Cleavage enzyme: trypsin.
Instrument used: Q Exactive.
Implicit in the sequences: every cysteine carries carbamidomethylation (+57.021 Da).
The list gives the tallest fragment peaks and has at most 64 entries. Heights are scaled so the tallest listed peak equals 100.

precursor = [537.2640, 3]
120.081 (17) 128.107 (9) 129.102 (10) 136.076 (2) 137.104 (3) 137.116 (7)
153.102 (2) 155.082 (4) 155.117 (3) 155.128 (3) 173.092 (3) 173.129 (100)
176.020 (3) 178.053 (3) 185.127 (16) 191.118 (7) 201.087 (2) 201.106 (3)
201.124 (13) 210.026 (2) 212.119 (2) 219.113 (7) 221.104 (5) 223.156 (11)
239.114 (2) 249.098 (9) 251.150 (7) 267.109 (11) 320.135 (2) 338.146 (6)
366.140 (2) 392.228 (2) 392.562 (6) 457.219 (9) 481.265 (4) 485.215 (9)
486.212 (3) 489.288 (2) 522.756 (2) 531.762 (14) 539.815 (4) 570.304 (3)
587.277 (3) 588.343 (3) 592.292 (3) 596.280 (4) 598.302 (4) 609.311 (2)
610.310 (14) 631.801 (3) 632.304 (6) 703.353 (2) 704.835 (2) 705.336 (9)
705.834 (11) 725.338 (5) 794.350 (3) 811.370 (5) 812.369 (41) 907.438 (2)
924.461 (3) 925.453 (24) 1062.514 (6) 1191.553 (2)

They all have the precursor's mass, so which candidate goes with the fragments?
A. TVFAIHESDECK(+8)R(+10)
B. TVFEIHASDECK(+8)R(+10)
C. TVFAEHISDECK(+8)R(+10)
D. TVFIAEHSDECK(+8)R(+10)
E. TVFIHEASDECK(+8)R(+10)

TVFAEHISDECK(+8)R(+10) (C). Count the b and y ions that match: 10 for A, 8 for B, 13 for C, 8 for D and 8 for E.

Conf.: very high
Fragment ions: 173.129 is a2+ | 812.369 is y6+ | 925.453 is y7+ | 120.081 is imm(F) | 185.127 is y1+ | 610.310 is y4+ | 531.762 is y8++ | 201.124 is b2+ | 223.156 is internal-HI-CO | 267.109 is internal-EH | 705.834 is y11++ 13C | 485.215 is internal-FAEH | 705.336 is y11++ | 249.098 is internal-EH-H2O | 251.150 is internal-HI | 219.113 is internal-FA | 191.118 is internal-FA-CO | 1062.514 is y8+ | 338.146 is internal-AEH | 725.338 is y5+ | 481.265 is y3+ | 596.280 is y9++ | 794.350 is y6-H2O+ | 173.092 is internal-AE-CO | 631.801 is y10++ | 587.277 is y9-H2O++ | 1191.553 is y9+ | 320.135 is internal-AEH-H2O | 907.438 is y7-H2O+ | 239.114 is internal-EH-CO | 522.756 is y8-H2O++ | 201.087 is internal-AE